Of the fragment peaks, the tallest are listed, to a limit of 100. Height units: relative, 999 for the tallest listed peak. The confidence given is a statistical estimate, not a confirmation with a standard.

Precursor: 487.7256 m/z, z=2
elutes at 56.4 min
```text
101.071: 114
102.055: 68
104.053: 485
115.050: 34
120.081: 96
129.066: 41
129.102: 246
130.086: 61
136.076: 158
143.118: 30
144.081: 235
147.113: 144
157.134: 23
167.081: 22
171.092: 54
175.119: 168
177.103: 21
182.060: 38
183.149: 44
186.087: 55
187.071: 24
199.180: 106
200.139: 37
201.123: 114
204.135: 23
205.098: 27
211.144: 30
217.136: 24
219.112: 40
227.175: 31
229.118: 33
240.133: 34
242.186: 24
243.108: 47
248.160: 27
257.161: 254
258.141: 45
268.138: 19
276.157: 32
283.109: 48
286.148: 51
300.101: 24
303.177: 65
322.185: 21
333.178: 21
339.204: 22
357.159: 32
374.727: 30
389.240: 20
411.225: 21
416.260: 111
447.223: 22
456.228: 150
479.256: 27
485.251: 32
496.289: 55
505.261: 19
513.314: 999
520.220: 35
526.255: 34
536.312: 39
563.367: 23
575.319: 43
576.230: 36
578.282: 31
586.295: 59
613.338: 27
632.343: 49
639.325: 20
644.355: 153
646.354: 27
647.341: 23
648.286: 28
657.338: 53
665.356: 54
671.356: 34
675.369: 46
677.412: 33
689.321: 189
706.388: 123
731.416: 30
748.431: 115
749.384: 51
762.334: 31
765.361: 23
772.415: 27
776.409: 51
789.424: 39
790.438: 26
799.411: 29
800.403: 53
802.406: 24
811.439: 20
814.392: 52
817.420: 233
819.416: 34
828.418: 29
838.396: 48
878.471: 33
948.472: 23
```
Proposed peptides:
  DGIYDYTK, 90%
Molecular formula: C44H63N9O16; Precursor mass error: -2.7 ppm; Intensity explained: 14%; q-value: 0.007; Observed mass: 973.437 Da; Residues the ladder does not order: D1-G2
Peaks accounted for:
147.113 → y1
248.160 → y2
411.225 → y3
526.255 → y4
689.321 → y5
802.406 → y6
129.102 → y1-H2O
130.086 → y1-NH3
258.141 → a3
136.076 → Y immonium
Probably co-isolated: KIGFEGGQMPLQR (3+, m/z 487.59): y1 175.119, b2 242.186, y2 303.177, y4 513.314, b5 575.319, b6 632.343, y5 644.355, y6 772.415, b8 817.420, b9 948.472

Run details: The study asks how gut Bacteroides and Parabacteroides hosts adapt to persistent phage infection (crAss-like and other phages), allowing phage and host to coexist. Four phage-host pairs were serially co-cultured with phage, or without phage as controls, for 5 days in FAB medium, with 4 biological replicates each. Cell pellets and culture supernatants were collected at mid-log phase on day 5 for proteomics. Digestion of the proteins employed trypsin. Tandem mass spectra were obtained on Orbitrap Exploris 480 by means of HCD fragmentation.